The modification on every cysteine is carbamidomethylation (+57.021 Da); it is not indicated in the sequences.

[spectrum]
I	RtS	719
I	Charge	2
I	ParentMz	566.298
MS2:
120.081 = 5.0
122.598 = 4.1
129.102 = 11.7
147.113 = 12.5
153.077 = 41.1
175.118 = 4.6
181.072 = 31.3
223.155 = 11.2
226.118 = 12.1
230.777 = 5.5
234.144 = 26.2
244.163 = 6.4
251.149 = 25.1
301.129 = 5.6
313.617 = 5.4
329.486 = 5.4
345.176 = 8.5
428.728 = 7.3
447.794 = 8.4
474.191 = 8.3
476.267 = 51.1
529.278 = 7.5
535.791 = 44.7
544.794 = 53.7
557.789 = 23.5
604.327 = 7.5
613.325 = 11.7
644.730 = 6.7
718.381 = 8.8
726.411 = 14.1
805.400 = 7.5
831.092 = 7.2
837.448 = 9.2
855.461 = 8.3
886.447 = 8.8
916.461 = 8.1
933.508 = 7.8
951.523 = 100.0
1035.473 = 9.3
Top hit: (carb)-HPQLHIESK (99%)
Formula: C49H78N16O15; Monoisotopic mass: 1130.5833 Da; Matched intensity: 63%; Backbone bonds with an ion: 6 of 8; Precursor neutral mass: 1130.581 Da
Matched peaks: 147.113 is y(1) | 234.144 is y(2) | 476.267 is y(4) | 613.325 is y(5) | 726.411 is y(6) | 951.523 is y(8) | 181.072 is b(1) | 129.102 is y(1)-H2O | 345.176 is y(3)-H2O | 837.448 is y(7)-NH3 | 933.508 is y(8)-H2O | 153.077 is a(1) | 557.789 is parent-NH3^2+ | 223.155 is LH-CO internal | 226.118 is PQ internal | 251.149 is LH internal | 718.381 is PQLHIE internal

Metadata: The sample comes from Homo sapiens. Sample details: run type: fraction series; strain: HEK293; material: cells; fraction: 17. Protease: trypsin. Ions fragmented via HCD.